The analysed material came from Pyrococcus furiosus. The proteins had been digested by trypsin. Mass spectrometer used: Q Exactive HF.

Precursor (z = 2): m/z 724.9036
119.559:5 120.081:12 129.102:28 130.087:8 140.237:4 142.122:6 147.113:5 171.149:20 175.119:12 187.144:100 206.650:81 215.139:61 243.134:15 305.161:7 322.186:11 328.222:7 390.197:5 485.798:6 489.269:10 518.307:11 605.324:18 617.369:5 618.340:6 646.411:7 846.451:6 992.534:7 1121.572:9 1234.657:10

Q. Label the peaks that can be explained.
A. 120.081 (immonium F) | 129.102 (y1-H2O+) | 130.087 (y1-NH3+) | 147.113 (y1+) | 187.144 (a2+) | 215.139 (b2+) | 243.134 (internal-IE) | 328.222 (b3+) | 489.269 (y4+) | 617.369 (y5+) | 992.534 (y8+) | 1121.572 (y9+) | 1234.657 (y10+)

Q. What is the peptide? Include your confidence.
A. TIIEFIDKNVEK - 99%

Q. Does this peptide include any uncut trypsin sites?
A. 1 missed: after K8.